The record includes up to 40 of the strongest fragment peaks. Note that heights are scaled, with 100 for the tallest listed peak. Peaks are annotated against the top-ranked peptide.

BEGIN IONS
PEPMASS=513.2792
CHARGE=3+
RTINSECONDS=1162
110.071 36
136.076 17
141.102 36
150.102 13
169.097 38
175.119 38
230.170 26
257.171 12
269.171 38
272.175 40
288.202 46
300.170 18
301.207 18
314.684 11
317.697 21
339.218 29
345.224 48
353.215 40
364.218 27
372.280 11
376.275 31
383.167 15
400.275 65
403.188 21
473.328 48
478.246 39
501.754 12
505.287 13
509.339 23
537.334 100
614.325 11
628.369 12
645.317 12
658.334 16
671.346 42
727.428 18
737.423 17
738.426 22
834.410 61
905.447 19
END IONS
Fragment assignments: 376.275 [y1], 473.328 [y2], 658.334 [b5], 230.170 [whole tag]
Ranked matches: {"[+229.1629]-GAADNM[+15.9949]LM[+15.9949]PK[+229.1629]": "90%"}
PTMs: a TMT 6/10/11-plex tag on the N-terminus, oxidation on M6, oxidation on M8 and a TMT 6/10/11-plex tag on K10; Precursor error: +7.3 ppm; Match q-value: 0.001; Residues the ladder does not order: G1-N5, M6-M8

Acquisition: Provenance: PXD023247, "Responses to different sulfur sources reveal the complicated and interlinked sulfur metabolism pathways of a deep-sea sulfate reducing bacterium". The sample material stems from Oceanidesulfovibrio marinus. Proteolysis was carried out with trypsin. Instrument: Q Exactive Plus; fragmentation: HCD.